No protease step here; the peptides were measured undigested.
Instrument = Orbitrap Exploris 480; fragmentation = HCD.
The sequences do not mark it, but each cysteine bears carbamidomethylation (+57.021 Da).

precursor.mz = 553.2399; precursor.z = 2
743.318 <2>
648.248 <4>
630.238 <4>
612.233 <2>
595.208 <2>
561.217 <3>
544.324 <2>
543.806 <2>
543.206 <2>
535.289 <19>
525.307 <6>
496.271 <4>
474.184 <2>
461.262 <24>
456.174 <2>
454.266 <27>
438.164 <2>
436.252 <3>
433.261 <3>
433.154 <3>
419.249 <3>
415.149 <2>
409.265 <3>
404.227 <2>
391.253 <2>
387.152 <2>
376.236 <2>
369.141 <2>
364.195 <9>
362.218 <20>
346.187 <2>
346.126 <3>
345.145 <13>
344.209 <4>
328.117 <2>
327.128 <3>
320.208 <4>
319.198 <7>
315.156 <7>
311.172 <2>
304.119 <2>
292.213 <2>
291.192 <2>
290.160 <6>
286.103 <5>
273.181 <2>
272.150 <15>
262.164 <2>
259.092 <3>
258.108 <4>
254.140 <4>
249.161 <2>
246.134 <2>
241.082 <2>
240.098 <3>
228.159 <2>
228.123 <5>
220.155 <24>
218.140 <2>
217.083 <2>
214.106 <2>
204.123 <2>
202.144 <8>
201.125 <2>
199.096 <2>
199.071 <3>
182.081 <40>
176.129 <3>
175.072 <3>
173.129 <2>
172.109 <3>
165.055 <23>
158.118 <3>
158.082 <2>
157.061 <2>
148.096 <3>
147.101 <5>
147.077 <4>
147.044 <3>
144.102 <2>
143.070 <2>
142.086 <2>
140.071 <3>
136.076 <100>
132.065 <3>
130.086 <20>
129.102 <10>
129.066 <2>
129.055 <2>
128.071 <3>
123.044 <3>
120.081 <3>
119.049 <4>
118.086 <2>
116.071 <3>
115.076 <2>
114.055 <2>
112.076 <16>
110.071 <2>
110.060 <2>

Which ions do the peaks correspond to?
182.081 (y1+ +Y); 345.145 (y2+ +Y); 175.072 (b2+ +SS); 433.154 (b4+ +EE); 561.217 (b5+ +Q); 648.248 (b6+ +S); 157.061 (b2-H2O+); 286.103 (b3-H2O+); 415.149 (b4-H2O+); 543.206 (b5-H2O+); 630.238 (b6-H2O+); 743.318 (b7-H2O+); 147.077 (a2+); 328.117 (int. SEE-H2O); 346.126 (int. SEE); 369.141 (int. EEQ-H2O); 387.152 (int. EEQ); 474.184 (int. SEEQ); 136.076 (immonium Y)

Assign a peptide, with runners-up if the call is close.
SSEEQSLYY, probability 0.99

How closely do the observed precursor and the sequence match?
Using the theoretical m/z of 553.2378, one obtains an error of +3.7 ppm.

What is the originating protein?
GREB1-like protein (GREB1L, Q9C091), residues 1277 to 1285.

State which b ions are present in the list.
b2, b4, b5 and b6.